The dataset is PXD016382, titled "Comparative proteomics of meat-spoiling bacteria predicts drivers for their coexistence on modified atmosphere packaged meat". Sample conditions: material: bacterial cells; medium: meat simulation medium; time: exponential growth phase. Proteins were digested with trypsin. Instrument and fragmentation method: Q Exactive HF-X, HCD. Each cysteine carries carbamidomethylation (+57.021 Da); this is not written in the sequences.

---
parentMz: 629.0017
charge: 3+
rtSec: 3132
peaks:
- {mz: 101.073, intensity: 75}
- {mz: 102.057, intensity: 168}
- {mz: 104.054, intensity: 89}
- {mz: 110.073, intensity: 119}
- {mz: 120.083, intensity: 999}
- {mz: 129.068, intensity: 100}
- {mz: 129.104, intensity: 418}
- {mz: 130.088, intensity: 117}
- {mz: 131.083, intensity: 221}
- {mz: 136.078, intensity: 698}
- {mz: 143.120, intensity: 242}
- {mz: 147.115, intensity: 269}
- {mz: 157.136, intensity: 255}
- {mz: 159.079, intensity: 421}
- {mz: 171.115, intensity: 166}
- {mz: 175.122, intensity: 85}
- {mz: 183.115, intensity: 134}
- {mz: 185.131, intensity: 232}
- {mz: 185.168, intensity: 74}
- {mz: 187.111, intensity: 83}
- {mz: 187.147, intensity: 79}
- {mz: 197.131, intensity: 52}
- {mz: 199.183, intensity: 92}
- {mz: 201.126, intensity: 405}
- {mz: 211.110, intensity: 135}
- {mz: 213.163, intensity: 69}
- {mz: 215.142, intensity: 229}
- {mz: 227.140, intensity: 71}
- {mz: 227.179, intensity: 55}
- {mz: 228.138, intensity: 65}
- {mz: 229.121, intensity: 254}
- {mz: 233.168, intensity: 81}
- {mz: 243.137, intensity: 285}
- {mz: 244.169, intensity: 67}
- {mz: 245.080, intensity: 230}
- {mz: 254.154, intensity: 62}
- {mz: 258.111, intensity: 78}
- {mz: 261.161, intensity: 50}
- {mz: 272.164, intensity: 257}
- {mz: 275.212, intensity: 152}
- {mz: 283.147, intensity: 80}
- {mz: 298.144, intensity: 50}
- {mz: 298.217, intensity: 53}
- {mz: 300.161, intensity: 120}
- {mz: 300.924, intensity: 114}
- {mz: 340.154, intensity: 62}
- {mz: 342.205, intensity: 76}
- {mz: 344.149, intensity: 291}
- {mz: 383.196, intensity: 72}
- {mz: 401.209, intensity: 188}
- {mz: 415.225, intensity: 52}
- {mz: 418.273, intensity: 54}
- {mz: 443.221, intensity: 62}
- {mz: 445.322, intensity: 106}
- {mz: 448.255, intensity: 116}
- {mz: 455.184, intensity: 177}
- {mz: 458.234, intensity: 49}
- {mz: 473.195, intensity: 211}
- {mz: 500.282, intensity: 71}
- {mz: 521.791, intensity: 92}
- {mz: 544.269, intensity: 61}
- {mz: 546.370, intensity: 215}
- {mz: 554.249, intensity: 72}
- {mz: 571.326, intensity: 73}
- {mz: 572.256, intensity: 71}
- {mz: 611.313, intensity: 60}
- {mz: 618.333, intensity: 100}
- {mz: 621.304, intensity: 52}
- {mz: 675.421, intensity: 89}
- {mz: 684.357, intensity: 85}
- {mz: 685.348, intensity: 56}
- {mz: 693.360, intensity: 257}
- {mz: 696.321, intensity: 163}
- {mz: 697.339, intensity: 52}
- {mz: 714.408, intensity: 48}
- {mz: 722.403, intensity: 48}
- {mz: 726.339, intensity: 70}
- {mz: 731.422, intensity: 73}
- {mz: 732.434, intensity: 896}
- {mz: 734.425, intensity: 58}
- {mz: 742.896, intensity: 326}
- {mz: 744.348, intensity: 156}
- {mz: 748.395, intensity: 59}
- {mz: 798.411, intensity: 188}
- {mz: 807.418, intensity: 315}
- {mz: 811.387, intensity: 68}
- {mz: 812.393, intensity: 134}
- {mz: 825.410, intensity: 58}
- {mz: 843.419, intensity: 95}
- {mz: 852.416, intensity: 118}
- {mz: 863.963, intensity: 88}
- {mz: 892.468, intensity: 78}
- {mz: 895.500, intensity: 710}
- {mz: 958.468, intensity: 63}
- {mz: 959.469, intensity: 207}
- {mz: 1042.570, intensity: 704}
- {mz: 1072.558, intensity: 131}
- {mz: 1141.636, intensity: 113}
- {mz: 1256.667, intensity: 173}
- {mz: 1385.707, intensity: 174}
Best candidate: TGIEVEDVFYGETGLKK (secure)
Mods: none
Formula: C85H133N19O29
Precursor mass error: +16.8 ppm
Intensity explained: 74%
Source protein: Phenylalanine--tRNA ligase beta subunit (pheT, A0AAW9K3W0)
Observed mass: 1883.983 Da
Fragment matches: {"120.083": "imm F", "732.434": "y7", "895.500": "y8", "1042.570": "y9", "136.078": "imm Y", "159.079": "b2", "129.104": "y1-H2O", "201.126": "int. EV-CO", "742.896": "y13^2", "807.418": "y14^2", "344.149": "int. VED", "243.137": "int. IE", "147.115": "y1", "693.360": "y12^2", "272.164": "b3", "229.121": "int. EV", "143.120": "int. GI-CO", "245.080": "int. ED", "215.142": "int. IE-CO", "131.083": "a2", "546.370": "y5", "473.195": "int. EVED", "401.209": "b4", "798.411": "y14-H2O^2", "1385.707": "y12", "1256.667": "y11", "102.057": "imm E", "171.115": "int. GI", "744.348": "b7", "275.212": "y2", "211.110": "int. EV-H2O", "300.161": "int. GIE", "130.088": "y1-NH3", "448.255": "y8^2", "1141.636": "y10", "445.322": "y4", "843.419": "b8", "521.791": "y9^2", "675.421": "y6", "863.963": "y15^2", "684.357": "y12-H2O^2", "892.468": "y16^2", "342.205": "int. IEV", "571.326": "y10^2", "383.196": "b4-H2O", "500.282": "b5", "726.339": "b7-H2O", "244.169": "a3", "443.221": "int. VEDV", "254.154": "b3-H2O", "611.313": "b6-H2O", "825.410": "b8-H2O"}